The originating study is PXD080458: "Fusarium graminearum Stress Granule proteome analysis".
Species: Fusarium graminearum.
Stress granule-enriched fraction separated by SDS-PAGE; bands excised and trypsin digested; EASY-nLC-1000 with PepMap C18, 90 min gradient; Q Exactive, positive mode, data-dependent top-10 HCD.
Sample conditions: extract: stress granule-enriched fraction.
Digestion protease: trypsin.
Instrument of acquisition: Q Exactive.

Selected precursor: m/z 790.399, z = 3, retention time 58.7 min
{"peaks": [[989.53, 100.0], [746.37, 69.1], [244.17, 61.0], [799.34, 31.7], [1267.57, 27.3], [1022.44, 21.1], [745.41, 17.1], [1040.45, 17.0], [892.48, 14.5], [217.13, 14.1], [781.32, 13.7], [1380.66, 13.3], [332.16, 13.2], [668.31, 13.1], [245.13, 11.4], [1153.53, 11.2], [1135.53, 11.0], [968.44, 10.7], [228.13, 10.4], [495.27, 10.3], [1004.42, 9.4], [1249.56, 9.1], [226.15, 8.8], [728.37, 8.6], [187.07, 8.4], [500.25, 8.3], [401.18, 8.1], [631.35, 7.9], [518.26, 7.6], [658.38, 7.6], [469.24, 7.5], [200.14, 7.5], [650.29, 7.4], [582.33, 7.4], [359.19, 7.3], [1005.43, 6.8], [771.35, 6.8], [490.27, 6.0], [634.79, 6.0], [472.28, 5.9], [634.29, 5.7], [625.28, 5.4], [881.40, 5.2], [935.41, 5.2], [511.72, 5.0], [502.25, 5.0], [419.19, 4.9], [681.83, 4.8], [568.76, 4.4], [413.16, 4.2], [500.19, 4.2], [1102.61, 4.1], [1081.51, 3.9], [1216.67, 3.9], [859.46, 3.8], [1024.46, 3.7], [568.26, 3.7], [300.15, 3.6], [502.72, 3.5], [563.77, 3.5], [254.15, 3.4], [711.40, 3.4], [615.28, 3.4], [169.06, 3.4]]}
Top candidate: EGLSSGHMPGSINIPFSSVLDPK [99%]
Elemental formula: C104H165N27O34S | Theoretical neutral mass: 2368.1733 Da | Explained intensity: 77% | Backbone bonds with an ion: 14 of 22 | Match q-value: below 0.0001 | Protein: Rhodanese domain-containing protein (FUG_LOCUS289738, A0A2H3GCZ0) | Protein positions: 236-258 | Organism: Gibberella zeae | Residues the ladder does not order: E1-G2, S4-H7, P9-S11, S18-V19, P22-K23
Annotation:
ion	m/z
y2	244.17
y3	359.19
y4	472.28
y6	658.38
y7	745.41
y8	892.48
y9	989.53
y9++	495.27
y10	1102.61
y11	1216.67
b2	187.07
b3	300.15
b7	668.31
b8	799.34
b11	1040.45
b12	1153.53
b13	1267.57
b13++	634.29
b14	1380.66
y2-H2O	226.15
b2-H2O	169.06
b7-H2O	650.29
b8-H2O	781.32
b10-H2O	935.41
b11-H2O	1022.44
b11-H2O++	511.72
b12-H2O	1135.53
b12-H2O++	568.26
b13-H2O	1249.56
b13-H2O++	625.28
b14-H2O++	681.83
a8	771.35
int(IN-CO)	200.14
int(PF-CO)	217.13
int(IN)	228.13
int(PF)	245.13
int(PFS)	332.16
int(SGHM)	413.16
int(PFSS)	419.19
int(PGSIN)	469.24
int(PFSSV)	518.26
int(PGSINI)	582.33
int(PFSSVL)	631.35
b12-H2O++ 13C	568.76
b13++ 13C	634.79